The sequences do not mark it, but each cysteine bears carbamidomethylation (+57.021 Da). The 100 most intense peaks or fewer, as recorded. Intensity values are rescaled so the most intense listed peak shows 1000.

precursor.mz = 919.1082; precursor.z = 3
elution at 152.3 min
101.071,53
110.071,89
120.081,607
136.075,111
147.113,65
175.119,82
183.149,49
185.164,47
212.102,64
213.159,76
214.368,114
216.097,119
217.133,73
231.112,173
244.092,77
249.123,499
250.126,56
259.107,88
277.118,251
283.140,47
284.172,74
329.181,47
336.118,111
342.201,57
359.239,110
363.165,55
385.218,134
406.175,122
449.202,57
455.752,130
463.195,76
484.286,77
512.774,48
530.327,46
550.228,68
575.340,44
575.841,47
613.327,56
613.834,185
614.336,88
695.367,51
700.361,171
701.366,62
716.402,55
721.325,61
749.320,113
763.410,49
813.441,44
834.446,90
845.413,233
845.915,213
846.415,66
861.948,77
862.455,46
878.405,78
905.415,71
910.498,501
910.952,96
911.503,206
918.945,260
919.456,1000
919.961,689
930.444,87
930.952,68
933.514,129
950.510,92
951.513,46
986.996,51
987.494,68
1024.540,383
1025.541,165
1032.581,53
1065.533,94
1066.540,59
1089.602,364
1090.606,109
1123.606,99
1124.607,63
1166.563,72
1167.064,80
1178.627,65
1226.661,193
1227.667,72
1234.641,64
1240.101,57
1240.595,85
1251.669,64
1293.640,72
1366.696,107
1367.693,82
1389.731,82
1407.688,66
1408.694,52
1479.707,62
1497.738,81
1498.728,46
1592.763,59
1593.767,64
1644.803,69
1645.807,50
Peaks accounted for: 120.081 (imm F); 910.498 (y(8)); 249.123 (a(2)); 1024.540 (y(9)); 277.118 (b(2)); 911.503 (y(8) isotope); 700.361 (y(6)); 1025.541 (y(9) isotope); 385.218 (y(3)); 455.752 (y(8)++); 406.175 (b(3)-H2O); 216.097 (int. SQ); 1366.696 (y(12)); 1123.606 (y(10)); 110.071 (imm H); 259.107 (b(2)-H2O); 930.444 (y(16)++); 1240.595 (y(22)++ isotope); 1367.693 (y(12) isotope); 1497.738 (y(13)); 1167.064 (y(21)++ isotope); 878.405 (b(8)-H2O); 244.092 (int. DQ); 484.286 (y(4)); 463.195 (b(4)-H2O); 284.172 (y(2)); 1166.563 (y(21)++); 1644.803 (y(14)); 987.494 (y(17)++ isotope); 930.952 (y(16)++ isotope); 550.228 (b(5)-H2O); 147.113 (y(1)); 1251.669 (y(11)); 212.102 (int. NP); 1234.641 (y(11)-NH3); 1124.607 (y(10) isotope); 701.366 (y(6) isotope); 1479.707 (y(13)-H2O); 1240.101 (y(22)++); 250.126 (a(2) isotope); 613.327 (y(5)); 363.165 (int. SQF); 101.071 (imm Q); 986.996 (y(17)++); 1645.807 (y(14) isotope); 512.774 (y(9)++); 329.181 (int. SQL); 813.441 (y(7))
Putative peptide: EFFGSSQLSQFMDQVNPLSEVTHK (confidence 99%)
Elemental formula: C122H183N31O40S; Precursor mass error: +2.5 ppm; Intensity explained: 47%; Measured neutral mass: 2754.303 Da; Order not shown by the fragments: E1-F2, G4-Q7, S9-Q10

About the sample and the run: Recorded for this sample: organism: microbial mat metagenome (Epsilon- and Gammaproteobacteria); material: filamentous microbial biofilm; setting: shallow-water marine gas vent, about 3 m depth; extract: total protein, Laemmli buffer and urea, in-gel trypsin digest; method: label-free nanoLC-MS/MS, C18, Q Exactive HF, data-dependent acquisition. Proteolysis: trypsin.